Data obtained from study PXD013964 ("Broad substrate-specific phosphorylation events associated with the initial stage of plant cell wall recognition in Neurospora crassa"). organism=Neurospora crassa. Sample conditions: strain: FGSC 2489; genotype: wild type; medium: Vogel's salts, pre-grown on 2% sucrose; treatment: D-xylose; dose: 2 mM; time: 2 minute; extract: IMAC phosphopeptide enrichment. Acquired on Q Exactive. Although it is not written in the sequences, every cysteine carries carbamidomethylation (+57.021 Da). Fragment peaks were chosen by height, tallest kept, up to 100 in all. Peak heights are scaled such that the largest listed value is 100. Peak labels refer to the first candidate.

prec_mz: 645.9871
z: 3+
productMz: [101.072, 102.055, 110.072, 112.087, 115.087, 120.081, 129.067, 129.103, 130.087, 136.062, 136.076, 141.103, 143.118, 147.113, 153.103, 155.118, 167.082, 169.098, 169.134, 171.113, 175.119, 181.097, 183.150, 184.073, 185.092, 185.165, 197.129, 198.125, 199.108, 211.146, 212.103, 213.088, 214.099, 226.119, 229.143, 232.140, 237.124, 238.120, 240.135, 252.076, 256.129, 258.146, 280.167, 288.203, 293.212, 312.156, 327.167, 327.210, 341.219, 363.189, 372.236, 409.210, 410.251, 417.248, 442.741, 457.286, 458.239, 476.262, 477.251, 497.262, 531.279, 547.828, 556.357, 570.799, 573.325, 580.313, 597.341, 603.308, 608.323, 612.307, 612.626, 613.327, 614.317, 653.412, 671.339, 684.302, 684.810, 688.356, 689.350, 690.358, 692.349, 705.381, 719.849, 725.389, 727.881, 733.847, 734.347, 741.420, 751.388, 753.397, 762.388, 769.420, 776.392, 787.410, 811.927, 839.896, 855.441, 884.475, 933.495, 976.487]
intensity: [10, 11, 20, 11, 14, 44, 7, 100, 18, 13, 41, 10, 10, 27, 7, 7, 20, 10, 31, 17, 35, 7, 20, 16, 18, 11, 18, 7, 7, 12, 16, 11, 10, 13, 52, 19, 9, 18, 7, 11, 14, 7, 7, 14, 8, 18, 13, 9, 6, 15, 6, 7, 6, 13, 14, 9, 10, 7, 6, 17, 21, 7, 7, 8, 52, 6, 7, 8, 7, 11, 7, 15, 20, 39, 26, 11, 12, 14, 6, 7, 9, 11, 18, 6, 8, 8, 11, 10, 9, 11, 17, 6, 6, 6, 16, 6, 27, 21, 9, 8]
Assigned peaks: 175.119 (y1) | 232.140 (y2) | 181.097 (y3++) | 497.262 (y9++) | 570.799 (y10++) | 614.317 (y11++) | 727.881 (y13++) | 751.388 (y7-NH3) | 976.487 (y9-NH3) | 762.388 (y14-H3PO4++) | 811.927 (y15-H3PO4++) | 855.441 (y16-H3PO4++) | 198.125 (b2-H2O) | 199.108 (b2-NH3) | 613.327 (prec-H3PO4+++) | 101.072 (immonium Q) | 102.055 (immonium E) | 112.087 (immonium R-NH3) | 120.081 (immonium F)
Best match: KSVS(ph)INSFPQPPRGEGR
ID confidence: fairly confident, 95%
Molecular formula: C80H131N26O28P | Bond coverage: 7 of 16 | Neutral mass: 1934.939 Da | Residues the ladder does not order: K1-S4, I5-N6, P9-G14